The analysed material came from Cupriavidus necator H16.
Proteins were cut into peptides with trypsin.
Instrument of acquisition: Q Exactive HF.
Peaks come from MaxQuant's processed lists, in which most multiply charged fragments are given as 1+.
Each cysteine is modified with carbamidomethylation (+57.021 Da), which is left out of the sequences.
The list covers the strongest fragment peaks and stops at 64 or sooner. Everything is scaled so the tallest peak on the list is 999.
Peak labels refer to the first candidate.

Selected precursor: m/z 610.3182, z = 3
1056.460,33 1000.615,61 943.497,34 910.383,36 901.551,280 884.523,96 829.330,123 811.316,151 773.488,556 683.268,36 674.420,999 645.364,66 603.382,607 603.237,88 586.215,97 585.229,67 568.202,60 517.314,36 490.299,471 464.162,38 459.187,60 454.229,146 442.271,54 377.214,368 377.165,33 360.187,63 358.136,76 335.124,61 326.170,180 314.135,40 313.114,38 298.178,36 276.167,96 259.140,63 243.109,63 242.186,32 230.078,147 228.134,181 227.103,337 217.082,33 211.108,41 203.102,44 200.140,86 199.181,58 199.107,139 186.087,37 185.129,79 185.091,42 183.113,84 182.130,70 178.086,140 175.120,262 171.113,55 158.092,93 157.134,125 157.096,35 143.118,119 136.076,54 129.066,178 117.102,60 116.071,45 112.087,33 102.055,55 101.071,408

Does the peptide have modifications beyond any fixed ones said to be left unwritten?
Nope.

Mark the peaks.
| m/z | ion |
|---|---|
| 674.420 | y6+ |
| 603.382 | y5+ |
| 773.488 | y7+ |
| 490.299 | y4+ |
| 101.071 | a2+ |
| 377.214 | y3+ |
| 227.103 | int PE |
| 901.551 | y8+ |
| 175.120 | y1+ |
| 228.134 | int VQ |
| 326.170 | int PEV |
| 129.066 | b2+ |
| 811.316 | b9-H2O+ |
| 230.078 | int ND |
| 454.229 | int PEVQ |
| 199.107 | int PE-CO |
| 157.134 | int AL-CO |
| 829.330 | b9+ |
| 143.118 | int VA-CO |
| 586.215 | b7-NH3+ |
| 276.167 | y2+ |
| 884.523 | y8-NH3+ |
| 158.092 | y1-NH3+ |
| 603.237 | b7+ |
| 200.140 | int VQ-CO |
| 185.129 | int AL |
| 358.136 | b4+ |
| 585.229 | b7-H2O+ |
| 360.187 | y3-NH3+ |
| 243.109 | b3+ |
| 259.140 | y2-NH3+ |
| 1000.615 | y9+ |
| 459.187 | b5+ |
| 171.113 | int VA |
| 102.055 | immonium E |
| 442.271 | y8-H2O++ |
| 203.102 | int TT |
| 185.091 | int SP |
| 314.135 | int SPE |
| 186.087 | int AN |
| 910.383 | b10-H2O+ |
| 683.268 | b8-NH3+ |
| 157.096 | int SP-CO |
| 217.082 | int DT |
| 112.087 | immonium R-NH3 |
| 1056.460 | b11+ |

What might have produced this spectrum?
GANDTGSPEVQVALLTTR
How sure: 0.99
Alternatives: none found

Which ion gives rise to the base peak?
m/z: 674.420 | Ion: y6+ | Description: the last 6 residues (ALLTTR), charge 1+

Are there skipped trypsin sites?
No missed cleavages.

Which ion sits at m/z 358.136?
That peak, m/z 358.136, is b4+: the first 4 residues (GAND), charge 1+.

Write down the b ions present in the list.
b2, b3, b4, b5, b7, b9 and b11.